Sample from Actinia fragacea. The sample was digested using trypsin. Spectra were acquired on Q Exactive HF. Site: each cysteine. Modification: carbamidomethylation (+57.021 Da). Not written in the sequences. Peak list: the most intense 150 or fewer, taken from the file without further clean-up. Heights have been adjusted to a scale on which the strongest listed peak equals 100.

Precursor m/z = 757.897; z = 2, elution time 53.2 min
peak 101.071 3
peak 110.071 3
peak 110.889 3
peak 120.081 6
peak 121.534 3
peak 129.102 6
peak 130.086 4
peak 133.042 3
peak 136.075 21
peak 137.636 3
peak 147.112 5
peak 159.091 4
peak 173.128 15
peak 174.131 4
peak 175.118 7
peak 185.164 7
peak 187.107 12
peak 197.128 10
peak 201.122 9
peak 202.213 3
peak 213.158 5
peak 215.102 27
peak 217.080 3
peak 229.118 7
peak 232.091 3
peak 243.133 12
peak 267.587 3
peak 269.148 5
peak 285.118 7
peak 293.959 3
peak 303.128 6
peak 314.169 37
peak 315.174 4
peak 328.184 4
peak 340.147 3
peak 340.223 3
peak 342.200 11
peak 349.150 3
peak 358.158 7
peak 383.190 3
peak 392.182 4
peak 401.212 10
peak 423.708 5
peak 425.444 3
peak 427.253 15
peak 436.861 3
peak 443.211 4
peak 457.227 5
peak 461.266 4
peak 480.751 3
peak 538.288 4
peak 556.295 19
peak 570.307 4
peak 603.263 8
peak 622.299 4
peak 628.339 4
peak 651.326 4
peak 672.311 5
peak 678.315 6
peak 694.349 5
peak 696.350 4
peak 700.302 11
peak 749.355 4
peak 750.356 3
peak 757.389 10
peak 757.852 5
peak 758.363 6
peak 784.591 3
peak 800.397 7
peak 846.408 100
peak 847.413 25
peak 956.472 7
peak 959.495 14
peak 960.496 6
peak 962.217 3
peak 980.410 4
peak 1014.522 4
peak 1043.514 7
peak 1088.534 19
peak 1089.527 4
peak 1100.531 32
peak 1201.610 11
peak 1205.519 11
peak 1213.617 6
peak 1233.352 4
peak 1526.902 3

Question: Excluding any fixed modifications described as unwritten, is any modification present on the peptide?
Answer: Modifications to report: none.

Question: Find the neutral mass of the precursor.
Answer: M = (m/z − 1.00728) × 2 = 1513.779 Da.

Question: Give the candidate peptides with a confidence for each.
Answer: DVVLEIPAGCSNIK
Probability correct: 99%

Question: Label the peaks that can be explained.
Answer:
129.102 y1-H2O
130.086 y1-NH3
133.042 imm C(cam)
147.112 y1
185.164 int(VL-CO)
187.107 a2
213.158 int(VL)
215.102 b2
243.133 int(LE)
314.169 b3
315.174 b3 isotope
342.200 int(VLE)
423.708 y8²⁺
427.253 b4
461.266 y4
538.288 b5-H2O
556.295 b5
678.315 y6
749.355 y7
750.356 y7 isotope
846.408 y8
847.413 y8 isotope
959.495 y9
960.496 y9 isotope
1088.534 y10
1201.610 y11